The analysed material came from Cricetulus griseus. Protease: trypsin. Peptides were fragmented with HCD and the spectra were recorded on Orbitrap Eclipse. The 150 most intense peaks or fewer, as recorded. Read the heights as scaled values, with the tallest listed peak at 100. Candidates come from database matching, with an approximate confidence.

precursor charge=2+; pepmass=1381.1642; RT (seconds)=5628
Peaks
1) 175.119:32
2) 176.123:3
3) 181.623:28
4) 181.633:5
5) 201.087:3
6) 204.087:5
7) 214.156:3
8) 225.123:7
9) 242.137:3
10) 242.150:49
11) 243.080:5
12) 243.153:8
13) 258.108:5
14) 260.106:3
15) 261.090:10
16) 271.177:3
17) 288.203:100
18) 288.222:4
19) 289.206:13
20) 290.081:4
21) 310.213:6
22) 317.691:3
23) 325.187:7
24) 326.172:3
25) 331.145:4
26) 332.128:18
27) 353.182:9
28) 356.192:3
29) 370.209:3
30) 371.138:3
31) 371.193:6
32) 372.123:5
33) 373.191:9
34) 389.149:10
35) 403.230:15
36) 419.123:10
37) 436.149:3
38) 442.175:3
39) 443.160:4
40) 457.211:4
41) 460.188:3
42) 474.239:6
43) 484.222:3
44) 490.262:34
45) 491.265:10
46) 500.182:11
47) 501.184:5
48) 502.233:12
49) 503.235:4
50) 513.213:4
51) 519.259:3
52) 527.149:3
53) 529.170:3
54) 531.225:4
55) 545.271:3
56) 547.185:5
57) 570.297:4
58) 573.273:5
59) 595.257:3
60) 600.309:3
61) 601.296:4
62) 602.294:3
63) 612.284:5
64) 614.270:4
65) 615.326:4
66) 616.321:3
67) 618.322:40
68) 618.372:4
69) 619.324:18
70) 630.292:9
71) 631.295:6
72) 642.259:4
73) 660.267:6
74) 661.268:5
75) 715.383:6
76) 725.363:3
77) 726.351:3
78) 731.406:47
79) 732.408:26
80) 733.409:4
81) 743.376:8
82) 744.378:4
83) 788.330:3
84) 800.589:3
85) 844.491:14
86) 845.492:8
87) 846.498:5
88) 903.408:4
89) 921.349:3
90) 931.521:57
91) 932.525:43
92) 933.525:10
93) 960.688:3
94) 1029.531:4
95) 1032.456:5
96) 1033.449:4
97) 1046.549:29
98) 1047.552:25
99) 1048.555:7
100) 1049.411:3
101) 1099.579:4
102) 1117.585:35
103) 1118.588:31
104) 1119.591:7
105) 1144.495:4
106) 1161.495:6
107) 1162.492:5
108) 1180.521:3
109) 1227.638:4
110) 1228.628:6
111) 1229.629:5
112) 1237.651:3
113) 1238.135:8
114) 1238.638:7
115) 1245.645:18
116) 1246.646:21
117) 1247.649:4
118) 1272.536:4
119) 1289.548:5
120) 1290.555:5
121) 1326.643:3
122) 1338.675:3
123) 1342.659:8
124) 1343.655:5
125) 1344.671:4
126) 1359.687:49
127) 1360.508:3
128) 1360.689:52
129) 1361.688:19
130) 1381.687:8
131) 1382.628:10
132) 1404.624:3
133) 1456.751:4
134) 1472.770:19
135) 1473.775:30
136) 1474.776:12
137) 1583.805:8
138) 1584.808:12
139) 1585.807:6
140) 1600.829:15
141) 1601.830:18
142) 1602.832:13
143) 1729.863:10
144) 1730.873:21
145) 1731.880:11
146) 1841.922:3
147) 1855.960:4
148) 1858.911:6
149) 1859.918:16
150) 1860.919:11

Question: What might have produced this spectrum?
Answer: LQMEAGLC(+57.02)EEQLNQADSLLQSDIR
Estimated confidence: firm

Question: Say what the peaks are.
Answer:
y1: 175.119
y1 M+1: 176.123
internal-EA: 201.087
a2: 214.156
b2-NH3: 225.123
b2: 242.150
internal-ME-H2O: 243.080
b2 M+1: 243.153
internal-EQ: 258.108
internal-QM: 260.106
internal-ME: 261.090
y2-NH3: 271.177
y2: 288.203
y2 M+1: 289.206
internal-C(+57.02)E: 290.081
internal-GLC(+57.02): 331.145
internal-MEA: 332.128
internal-EQL-H2O: 353.182
internal-QLN: 356.192
internal-QME-H2O: 371.138
internal-EQL: 371.193
b3: 373.191
internal-QME: 389.149
y3: 403.230
internal-C(+57.02)EE: 419.123
internal-QMEA: 460.188
a4: 474.239
b4-H2O: 484.222
y4: 490.262
y4 M+1: 491.265
b4: 502.233
b4 M+1: 503.235
internal-C(+57.02)EEQ: 547.185
b5: 573.273
y5-H2O: 600.309
y5-NH3: 601.296
a6: 602.294
b6-H2O: 612.284
y5: 618.322
y5 M+1: 619.324
b6: 630.292
b6 M+1: 631.295
a7: 715.383
b7-H2O: 725.363
b7-NH3: 726.351
y6: 731.406
y6 M+1: 732.408
y6 M+2: 733.409
b7: 743.376
b7 M+1: 744.378
y7: 844.491
y7 M+1: 845.492
y7 M+2: 846.498
b8: 903.408
y8: 931.521
y8 M+1: 932.525
y8 M+2: 933.525
y9-NH3: 1029.531
b9: 1032.456
y9: 1046.549
y9 M+1: 1047.552
y9 M+2: 1048.555
y10-H2O: 1099.579
y10: 1117.585
y10 M+1: 1118.588
y10 M+2: 1119.591
b10: 1161.495
b10 M+1: 1162.492
y11-H2O: 1227.638
y11-NH3: 1228.628
y11-NH3 M+1: 1229.629
y11: 1245.645
y11 M+1: 1246.646
y11 M+2: 1247.649
b11-NH3: 1272.536
b11: 1289.548
b11 M+1: 1290.555
y12-NH3: 1342.659
y12-NH3 M+1: 1343.655
y12: 1359.687
y12 M+1: 1360.689
y12 M+2: 1361.688
y13: 1472.770
y13 M+1: 1473.775
y13 M+2: 1474.776
y14-NH3: 1583.805
y14-NH3 M+1: 1584.808
y14-NH3 M+2: 1585.807
y14: 1600.829
y14 M+1: 1601.830
y14 M+2: 1602.832
y15: 1729.863
y16: 1858.911

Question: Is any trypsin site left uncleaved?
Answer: No.